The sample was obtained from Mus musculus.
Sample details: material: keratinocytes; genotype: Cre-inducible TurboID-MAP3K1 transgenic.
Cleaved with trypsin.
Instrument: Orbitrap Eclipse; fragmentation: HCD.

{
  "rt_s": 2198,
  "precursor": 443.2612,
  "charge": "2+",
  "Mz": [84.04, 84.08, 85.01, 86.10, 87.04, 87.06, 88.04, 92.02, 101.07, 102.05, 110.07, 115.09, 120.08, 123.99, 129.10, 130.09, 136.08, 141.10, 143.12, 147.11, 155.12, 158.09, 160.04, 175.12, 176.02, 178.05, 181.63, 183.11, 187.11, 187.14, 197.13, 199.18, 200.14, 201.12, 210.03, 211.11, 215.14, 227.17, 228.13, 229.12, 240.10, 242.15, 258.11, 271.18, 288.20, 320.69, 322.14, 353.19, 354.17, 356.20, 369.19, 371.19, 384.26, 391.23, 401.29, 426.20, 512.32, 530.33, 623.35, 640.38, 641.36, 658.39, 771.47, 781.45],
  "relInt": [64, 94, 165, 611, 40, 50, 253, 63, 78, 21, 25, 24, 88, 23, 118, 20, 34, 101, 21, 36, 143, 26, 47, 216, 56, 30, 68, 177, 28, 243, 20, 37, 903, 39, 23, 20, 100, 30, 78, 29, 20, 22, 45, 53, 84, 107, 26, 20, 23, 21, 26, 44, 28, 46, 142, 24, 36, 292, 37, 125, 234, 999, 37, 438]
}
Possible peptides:
1) NIQELLR [98%]
PTMs: none; Chemical formula: C38H68N12O12; Calculated monoisotopic mass: 884.5080 Da; Precursor mass error: -0.1 ppm; Intensity explained: 62%; Backbone bonds with an ion: 6 of 6; Order taken from the database: none
Explained peaks:
mz,ion
658.39,y5
200.14,a2
86.10,immonium L/I
530.33,y4
641.36,y5-NH3
175.12,y1
401.29,y3
640.38,y5-H2O
320.69,y5-H2O²⁺
288.20,y2
101.07,immonium Q
228.13,b2
84.04,immonium E-H2O
271.18,y2-NH3
87.06,a1
258.11,internal QE
371.19,internal IQE
199.18,internal LL-CO
771.47,y6
512.32,y4-H2O
227.17,internal LL
384.26,y3-NH3
158.09,y1-NH3
242.15,internal IQ
102.05,immonium E
356.20,b3
211.11,b2-NH3
240.10,internal QE-H2O